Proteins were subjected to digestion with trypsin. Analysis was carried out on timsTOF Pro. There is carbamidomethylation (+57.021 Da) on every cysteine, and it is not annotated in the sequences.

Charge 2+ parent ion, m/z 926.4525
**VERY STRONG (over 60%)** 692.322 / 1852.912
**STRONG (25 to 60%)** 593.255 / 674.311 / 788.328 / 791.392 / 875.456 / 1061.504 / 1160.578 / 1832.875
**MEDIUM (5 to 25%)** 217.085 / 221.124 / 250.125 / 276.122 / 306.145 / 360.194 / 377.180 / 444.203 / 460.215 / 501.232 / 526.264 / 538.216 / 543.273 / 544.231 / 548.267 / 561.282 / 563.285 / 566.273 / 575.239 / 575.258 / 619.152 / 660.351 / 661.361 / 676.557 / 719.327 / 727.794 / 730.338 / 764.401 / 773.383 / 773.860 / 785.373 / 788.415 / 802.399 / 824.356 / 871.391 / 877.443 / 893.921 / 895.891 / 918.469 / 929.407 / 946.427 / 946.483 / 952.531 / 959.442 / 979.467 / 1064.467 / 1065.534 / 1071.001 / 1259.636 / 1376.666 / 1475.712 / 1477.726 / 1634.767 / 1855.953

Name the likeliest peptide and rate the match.
TFGATDVVDASQVDDIAK
How sure: 0.99

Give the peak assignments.
b3+ = 306.145 | b4+ = 377.180 | b5-H2O+ = 460.215 | y5-H2O+ = 543.273 | y5+ = 561.282 | b6-H2O+ = 575.239 | b6+ = 593.255 | y6+ = 660.351 | b7-H2O+ = 674.311 | b7+ = 692.322 | b8-H2O+ = 773.383 | y7+ = 788.415 | b8+ = 791.392 | y16++ = 802.399 | y8+ = 875.456 | y9+ = 946.483 | b10-H2O+ = 959.442 | y10+ = 1061.504 | y11+ = 1160.578 | y12+ = 1259.636 | y14+ = 1475.712 | b16+ = 1634.767

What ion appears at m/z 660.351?
mz=660.351; ion=y6+; description=the last 6 residues (VDDIAK), charge 1+

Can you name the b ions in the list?
b3, b4, b6, b7, b8 and b16.

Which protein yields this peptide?
NAD/mycothiol-dependent formaldehyde dehydrogenase (CCNA_03124, A0A0H3CBH0), residues 227 to 244.

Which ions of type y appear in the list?
y5, y6, y7, y8, y9, y10, y11, y12, y14 and y16.